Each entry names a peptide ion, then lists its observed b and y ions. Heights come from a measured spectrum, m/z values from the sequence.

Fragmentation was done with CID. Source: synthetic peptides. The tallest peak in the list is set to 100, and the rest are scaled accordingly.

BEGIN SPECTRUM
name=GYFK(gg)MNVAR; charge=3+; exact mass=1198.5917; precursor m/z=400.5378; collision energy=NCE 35
       m/z  INTENSITY assignment
   490.261        100       y7++
   246.156         30         y2
   345.224         30         y3
   459.267         20         y4
   221.092         18         b2
   416.727         16       y6++
   477.729         13       b7++
   295.658         10       y5++
   371.173         10       b5++
   368.160          7         b3
   428.195          7       b6++
   305.653          5       b4++
   610.298          5         b4
   230.137          4       y4++
   590.308          4         y5
   741.339          3         b5
   175.119          2         y1
   571.792          1       y8++
END SPECTRUM

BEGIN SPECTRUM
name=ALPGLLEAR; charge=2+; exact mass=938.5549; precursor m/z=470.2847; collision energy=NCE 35
       m/z  INTENSITY assignment
   378.224        100       y7++
   755.441          9         y7
   452.287          5         b5
   185.128          2         b2
   375.199          2         y3
   488.283          2         y4
END SPECTRUM

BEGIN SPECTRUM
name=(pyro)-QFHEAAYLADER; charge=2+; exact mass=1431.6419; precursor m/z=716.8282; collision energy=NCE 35
       m/z  INTENSITY assignment
   667.283        100         b6
   603.310         90         y5
   304.162         82         y2
   766.373         70         y6
   596.246         69         b5
  1129.495         60        b10
   525.209         54         b4
   837.410         53         y7
   908.447         52         y8
   490.226         43         y4
   830.347         43         b7
   943.431         43         b8
   587.778         42      y10++
   661.312         39      y11++
   396.167         33         b3
  1014.468         31         b9
  1037.490         30         y9
   419.188         28         y3
   629.772         16      b11++
   472.219         11       b8++
  1258.537         11        b11
   507.738         10       b9++
   565.251          9      b10++
   454.727          8       y8++
  1174.549          8        y10
   519.249          6       y9++
   259.108          3         b2
   334.145          3       b6++
END SPECTRUM

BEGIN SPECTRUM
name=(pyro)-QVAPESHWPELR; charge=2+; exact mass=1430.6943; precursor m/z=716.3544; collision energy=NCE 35
       m/z  INTENSITY assignment
   514.298        100         y4
   575.786         80       y9++
   700.378         61         y5
   918.410         55         b8
   288.203         39         y2
   732.331         27         b7
  1144.506         27        b10
   924.469         23         y7
   837.437         20         y6
   611.304         17      y10++
   462.738         13       y7++
  1257.590          6        b11
  1053.511          4         y8
  1150.564          4         y9
   417.246          3         y3
   419.222          2       y6++
   508.240          2         b5
  1015.463          2         b9
   379.198          1         b4
   527.259          1       y8++
   595.272          1         b6
END SPECTRUM

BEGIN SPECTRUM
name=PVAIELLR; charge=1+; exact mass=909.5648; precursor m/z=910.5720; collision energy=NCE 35
       m/z  INTENSITY assignment
   623.376        100         b6
   510.292         59         b5
   401.287         41         y3
   736.460         28         b7
   381.250         15         b4
   714.451         13         y6
   268.166         11         b3
   813.519          9         y7
   530.330          7         y4
   643.414          7         y5
   288.203          2         y2
END SPECTRUM

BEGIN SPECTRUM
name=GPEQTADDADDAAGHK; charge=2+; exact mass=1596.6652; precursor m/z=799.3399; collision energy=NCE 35
       m/z  INTENSITY assignment
  1085.449        100        y11
  1014.412         83        y10
  1186.497         78        y12
   899.385         63         y9
   784.358         60         y8
   713.321         52         y7
   598.294         37         y6
   483.267         30         y5
   412.230         26         y4
   699.294         26         b7
  1000.385         20        b10
  1115.412         18        b11
   341.193         14         y3
   726.287         14      b15++
   284.172         13         y2
   513.230         13         b5
  1314.508         13        b14
   584.267         12         b6
   722.303         12      y14++
   814.321         12         b8
   770.829         10      y15++
  1257.487         10        b13
  1451.567          8        b15
  1443.598          7        y14
   885.358          6         b9
   450.196          3       y9++
   543.228          1      y11++
END SPECTRUM

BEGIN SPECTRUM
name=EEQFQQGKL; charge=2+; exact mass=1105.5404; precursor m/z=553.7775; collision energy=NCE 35
       m/z  INTENSITY assignment
   445.277        100         y4
   488.230         91       b8++
   317.218         85         y3
   720.404         62         y6
   573.336         60         y5
   662.278         36         b5
   848.462         36         y7
   424.735         33       y7++
   790.337         26         b6
   534.219         23         b4
   260.197         22         y2
   847.358         20         b7
   387.151         17         b3
   259.092         15         b2
   489.256          9       y8++
   975.453          5         b8
END SPECTRUM

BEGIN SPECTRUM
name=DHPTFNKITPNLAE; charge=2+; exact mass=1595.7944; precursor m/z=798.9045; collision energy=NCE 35
       m/z  INTENSITY assignment
   725.378        100      b13++
  1344.716         84        y12
   543.277         43         y5
  1054.532         43         b9
   689.859         41      b12++
   672.862         26      y12++
   644.325         24         y6
   741.391         24      y13++
   253.093         21         b2
   953.484         12         b8
   712.305         11         b6
   757.409         10         y7
   999.547          9         y9
   633.317          7      b11++
  1146.615          7        y10
   840.400          6         b7
  1247.663          6        y11
   624.335          5      y11++
   885.504          5         y8
   598.262          4         b5
   451.194          2         b4
   576.296          2      b10++
   332.182          1         y3
   477.246          1       b8++
  1151.584          1        b10
  1265.627          1        b11
  1378.711          1        b12
END SPECTRUM

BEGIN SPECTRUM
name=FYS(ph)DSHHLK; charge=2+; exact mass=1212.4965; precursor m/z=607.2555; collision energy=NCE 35
       m/z  INTENSITY assignment
   311.139        100         b2
   452.190         96       y7++
   903.372         94         y7
   397.256         83         y3
   736.374         80         y6
   621.347         75         y5
   534.315         72         y4
  1067.398         66         b8
   817.255         43         b6
   593.164         37         b4
   478.137         34         b3
   260.197         25         y2
   533.721         22       y8++
   954.314         16         b7
   680.196          6         b5
   409.131          4       b6++
   267.661          2       y4++
   477.661          2       b7++
  1066.435          1         y8
END SPECTRUM

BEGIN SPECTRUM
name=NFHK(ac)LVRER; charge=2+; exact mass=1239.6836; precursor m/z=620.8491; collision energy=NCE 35
       m/z  INTENSITY assignment
  1066.579        100         b8
   490.293         62       y7++
   460.263         40         y3
   569.283         31         b4
   563.828         28       y8++
   682.367         22         b5
   781.436         20         b6
   842.521         19         y6
   399.178         18         b3
   672.415         15         y5
   937.537         15         b7
   304.162         13         y2
   469.272         12       b7++
   559.331         12         y4
   175.119         10         y1
   533.793          8       b8++
   285.145          6       b4++
   421.764          6       y6++
   979.580          5         y7
   262.119          3         b2
   336.711          1       y5++
END SPECTRUM

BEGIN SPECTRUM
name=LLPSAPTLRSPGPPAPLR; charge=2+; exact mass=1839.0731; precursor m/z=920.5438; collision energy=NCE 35
       m/z  INTENSITY assignment
   807.460        100      y16++
   804.473         67         y8
   891.505         57         y9
  1036.615         22        b10
   949.583         19         b9
   650.398         18         y6
   715.417         18      y14++
   680.398         16         b7
   707.420         16         y7
  1665.969         15        b17
   864.002         14      y17++
  1455.832         14        b15
  1190.689         13        b12
  1358.790         10        y13
   385.256          8         y3
   793.482          5         b8
   580.849          4      y11++
   776.946          4      b16++
  1047.606          4        y10
  1133.668          4        b11
   482.297          3         b5
   553.346          3         y5
   644.375          3      b13++
   833.488          3      b17++
   456.293          2         y4
   524.307          2      y10++
   567.338          2      b11++
   631.372          2      y12++
   728.420          2      b15++
   758.933          2      y15++
  1261.738          2        y12
  1287.742          2        b13
  1552.885          2        b16
  1613.912          2        y16
  1160.690          1        y11
END SPECTRUM

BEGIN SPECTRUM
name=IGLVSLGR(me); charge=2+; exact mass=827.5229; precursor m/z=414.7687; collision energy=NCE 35
       m/z  INTENSITY assignment
   446.272        100         y4
   545.341         46         y5
   359.240         38         y3
   383.265         38         b4
   284.197         29         b3
   246.156         23         y2
   715.446         21         y7
   658.425         17         y6
   470.297         16         b5
   329.716         12       y6++
   171.113          9         b2
   583.381          9         b6
   189.135          5         y1
   358.227          2       y7++
END SPECTRUM